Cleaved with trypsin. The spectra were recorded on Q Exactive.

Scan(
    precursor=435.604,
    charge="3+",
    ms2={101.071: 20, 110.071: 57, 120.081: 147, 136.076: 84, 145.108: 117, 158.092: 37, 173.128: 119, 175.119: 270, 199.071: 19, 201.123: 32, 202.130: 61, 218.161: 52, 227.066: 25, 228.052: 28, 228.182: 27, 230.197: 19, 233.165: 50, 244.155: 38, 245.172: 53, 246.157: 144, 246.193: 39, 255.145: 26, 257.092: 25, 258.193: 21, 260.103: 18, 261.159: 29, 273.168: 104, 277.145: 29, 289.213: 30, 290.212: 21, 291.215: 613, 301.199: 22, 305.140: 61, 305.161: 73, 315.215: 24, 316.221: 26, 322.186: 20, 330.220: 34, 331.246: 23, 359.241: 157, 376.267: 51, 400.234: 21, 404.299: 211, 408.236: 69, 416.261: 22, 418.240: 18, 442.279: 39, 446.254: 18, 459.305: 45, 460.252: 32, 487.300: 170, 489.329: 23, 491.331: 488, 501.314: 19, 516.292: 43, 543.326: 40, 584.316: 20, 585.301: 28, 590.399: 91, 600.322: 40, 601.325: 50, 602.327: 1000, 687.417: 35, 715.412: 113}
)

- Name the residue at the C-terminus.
  Lysine (K).

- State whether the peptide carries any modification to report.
  Yes: an iTRAQ 4-plex tag on the N-terminus and an iTRAQ 4-plex tag on K9.

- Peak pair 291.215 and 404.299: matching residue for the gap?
  Between the peaks lies a gap of 113.084, matching leucine or isoleucine (L/I), for which the residue mass is 113.084.

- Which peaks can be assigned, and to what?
  imm Q: 101.071
tag ion: 145.108
int SL-CO: 173.128
int SL: 201.123
a1: 218.161
b1: 246.157
y1: 291.215
a2: 331.246
b2: 359.241
y2: 404.299
a3: 459.305
b3: 487.300
y3: 491.331
b4-H2O: 584.316
b4-NH3: 585.301
y4: 590.399
b4: 602.327
a5: 687.417
b5: 715.412

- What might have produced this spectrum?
  [iTRAQ4plex]-TIQDLVSLK[iTRAQ4plex]
Match confidence: 99%
Could also be: none

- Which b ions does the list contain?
  b1, b2, b3, b4 and b5.

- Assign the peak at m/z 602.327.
  The m/z 602.327 peak is b4, meaning the first 4 residues (TIQD), charge 1+.

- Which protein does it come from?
  Translocation protein SEC63 homolog (Sec63, Q8VHE0), residues 408 to 416.